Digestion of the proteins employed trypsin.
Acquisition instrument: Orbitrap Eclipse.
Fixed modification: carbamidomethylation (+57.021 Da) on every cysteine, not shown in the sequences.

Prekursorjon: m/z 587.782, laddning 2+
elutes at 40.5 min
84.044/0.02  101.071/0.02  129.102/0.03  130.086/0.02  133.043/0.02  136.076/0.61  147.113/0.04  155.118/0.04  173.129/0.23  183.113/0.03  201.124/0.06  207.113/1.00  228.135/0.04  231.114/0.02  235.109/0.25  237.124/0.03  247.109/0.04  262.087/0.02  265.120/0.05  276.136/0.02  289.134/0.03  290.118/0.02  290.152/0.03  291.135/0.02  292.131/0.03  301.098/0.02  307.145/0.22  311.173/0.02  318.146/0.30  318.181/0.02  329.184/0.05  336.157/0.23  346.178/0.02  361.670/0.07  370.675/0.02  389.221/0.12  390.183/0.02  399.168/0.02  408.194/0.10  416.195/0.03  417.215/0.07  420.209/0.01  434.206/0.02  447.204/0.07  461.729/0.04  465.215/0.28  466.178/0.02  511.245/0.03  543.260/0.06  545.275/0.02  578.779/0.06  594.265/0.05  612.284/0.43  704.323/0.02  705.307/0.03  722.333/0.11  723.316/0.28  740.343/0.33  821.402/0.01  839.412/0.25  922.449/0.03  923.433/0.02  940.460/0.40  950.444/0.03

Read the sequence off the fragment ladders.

The precursor, m/z 587.782 with charge state 2+, has neutral mass 1173.549 Da.

y ladder, starting at 19.018 for water plus a proton, read from the C-terminus:
y1 147.113: +128.095 = K
y2 307.145: +160.032 = C(+57.02)
y3 408.194: +101.049 = T
y4 465.215: +57.021 = G
y5 612.284: +147.069 = F
y6 740.343: +128.059 = Q
y7 839.412: +99.069 = V
y8 940.460: +101.048 = T
From: last y ion; to: whole peptide (MH+); difference: 234.10 = possibly A + Y, or F + S, or H + P

Here is the b series, read from the N-terminus and starting from a proton (1.007):
b2 235.109: +234.102 = possibly A + Y, or F + S, or H + P
b3 336.157: +101.048 = T

What the steps support is [234.102]TVQFGTCK; they leave the rest open.

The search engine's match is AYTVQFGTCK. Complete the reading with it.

AY weighs 234.100, for the gap of 234.102.
The peptide's calculated mass is 1173.549 Da.

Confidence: 99%
Fragment assignments:
immonium Q-NH3 84.04
immonium Q 101.07
y1-H2O+ 129.10
y1-NH3+ 130.09
immonium C(cam) 133.04
immonium Y 136.08
y1+ 147.11
int. TV-CO 173.13
int. TV-H2O 183.11
int. TV 201.12
a2+ 207.11
int. VQ 228.14
b2+ 235.11
int. YT-CO 237.12
int. YT-H2O 247.11
int. TC 262.09
int. YT 265.12
int. QF 276.14
y2-H2O+ 289.13
y2-NH3+ 290.12
y2+ 307.15
int. TVQ-H2O 311.17
b3-H2O+ 318.15
int. TVQ 329.18
b3+ 336.16
y6-H2O++ 361.67
y6++ 370.68
y3-H2O+ 390.18
y3+ 408.19
b4-H2O+ 417.22
y7++ 420.21
int. QFGT 434.21
y4-H2O+ 447.20
y8-H2O++ 461.73
y4+ 465.22
int. FGTC 466.18
y9-H2O++ 543.26
b5-H2O+ 545.28
parent-H2O++ 578.78
y5+ 612.28
y6-H2O+ 722.33
y6-NH3+ 723.32
y6+ 740.34
y7-H2O+ 821.40
y7+ 839.41
y8-H2O+ 922.45
y8-NH3+ 923.43
y8+ 940.46